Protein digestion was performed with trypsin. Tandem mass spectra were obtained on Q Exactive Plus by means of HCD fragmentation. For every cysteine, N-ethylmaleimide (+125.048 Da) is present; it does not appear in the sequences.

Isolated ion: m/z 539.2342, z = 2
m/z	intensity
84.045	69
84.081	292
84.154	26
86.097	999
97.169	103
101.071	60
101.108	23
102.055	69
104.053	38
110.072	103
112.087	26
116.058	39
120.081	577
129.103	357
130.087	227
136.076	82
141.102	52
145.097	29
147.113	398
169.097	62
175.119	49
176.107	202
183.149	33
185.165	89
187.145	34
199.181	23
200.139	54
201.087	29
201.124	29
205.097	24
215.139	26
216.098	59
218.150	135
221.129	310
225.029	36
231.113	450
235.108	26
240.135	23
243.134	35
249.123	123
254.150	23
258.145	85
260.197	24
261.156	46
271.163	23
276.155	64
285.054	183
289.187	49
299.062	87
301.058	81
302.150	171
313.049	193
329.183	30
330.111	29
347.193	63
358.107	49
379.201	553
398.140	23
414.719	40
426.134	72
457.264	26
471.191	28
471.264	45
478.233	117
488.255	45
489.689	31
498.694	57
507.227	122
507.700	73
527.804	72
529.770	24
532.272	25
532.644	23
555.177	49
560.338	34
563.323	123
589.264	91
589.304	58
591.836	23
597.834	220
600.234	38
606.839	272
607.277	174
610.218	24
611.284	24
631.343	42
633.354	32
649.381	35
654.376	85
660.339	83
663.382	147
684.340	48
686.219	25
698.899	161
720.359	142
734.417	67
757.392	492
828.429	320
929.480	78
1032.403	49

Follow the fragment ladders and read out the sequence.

At charge 2+, a precursor m/z of 539.2342 gives a neutral mass of 1076.454 Da.

y ions in order from the C-terminus, measured from water plus a proton (19.018):
y1 147.113: +128.095 = K
y2 276.155: +129.042 = E
y3 347.193: +71.038 = A
y4 478.233: +131.040 = M
y5 607.277: +129.044 = E
y6 720.359: +113.082 = L/I
Final y -> MH+: 357.10 = a gap that could be C(+125.05) + E

Here is the b series, read from the N-terminus and starting from a proton (1.007):
b2 358.107: +357.100 = a gap that could be C(+125.05) + E
b3 471.191: +113.084 = L/I
b4 600.234: +129.043 = E

These steps get as far as <357.100>LEMAEK, leaving the gaps open. Read L as L or I.

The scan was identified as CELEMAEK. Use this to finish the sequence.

Gap 357.100 -> C(+125.05)E (357.099)
Its calculated mass is 1076.452 Da, and the precursor gives 1076.454.

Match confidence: high
Peaks accounted for:
147.11,y(1)
276.16,y(2)
347.19,y(3)
478.23,y(4)
607.28,y(5)
720.36,y(6)
358.11,b(2)
471.19,b(3)
600.23,b(4)
129.10,y(1)-H2O
130.09,y(1)-NH3
258.15,y(2)-H2O
329.18,y(3)-H2O
589.26,y(5)-H2O
330.11,a(2)
84.05,E-H2O immonium
84.08,K-NH3 immonium
86.10,L/I immonium
101.11,K immonium
102.06,E immonium
104.05,M immonium
Likely interfering peptide: FTAPATCLK, charge 2, m/z 538.78; its peaks: b(2) 249.12, y(2) 260.20, y(3) 488.26, y(4) 589.30, y(5) 660.34, y(6) 757.39, y(7) 828.43, y(8) 929.48